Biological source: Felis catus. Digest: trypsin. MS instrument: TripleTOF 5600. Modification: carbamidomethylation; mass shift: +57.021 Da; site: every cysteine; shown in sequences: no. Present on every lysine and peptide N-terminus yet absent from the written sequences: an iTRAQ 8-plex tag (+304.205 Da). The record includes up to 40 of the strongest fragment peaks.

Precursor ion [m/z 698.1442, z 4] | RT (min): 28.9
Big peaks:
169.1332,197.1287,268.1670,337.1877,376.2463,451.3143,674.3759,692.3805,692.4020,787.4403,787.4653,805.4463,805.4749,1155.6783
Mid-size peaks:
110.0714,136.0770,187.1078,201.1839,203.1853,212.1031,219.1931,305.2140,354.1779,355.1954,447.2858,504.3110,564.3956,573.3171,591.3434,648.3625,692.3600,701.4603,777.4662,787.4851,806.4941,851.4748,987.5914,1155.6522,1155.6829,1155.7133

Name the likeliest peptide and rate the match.
AAGSTIPVASVATGFPAGQTHLK (almost certain)

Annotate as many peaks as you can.
451.3143 → y(1)
564.3956 → y(2)
701.4603 → y(3)
987.5914 → y(6)
1155.6783 → y(8)
573.3171 → y(14)+++
805.4463 → y(22)+++
376.2463 → b(1)
447.2858 → b(2)
504.3110 → b(3)
591.3434 → b(4)
692.3805 → b(5)
805.4749 → b(6)
674.3759 → b(5)-H2O
787.4653 → b(6)-H2O
169.1332 → internal-PV-CO
187.1078 → internal-SV
197.1287 → internal-PV
268.1670 → internal-PVA
354.1779 → internal-PAGQ
355.1954 → internal-PVAS
110.0714 → H immonium
305.2140 → whole tag

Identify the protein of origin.
deoxyribose-phosphate aldolase (DERA, A0ABI7Z4I7), residues 201 to 223.

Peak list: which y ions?
y1, y2, y3, y6, y8, y14 and y22.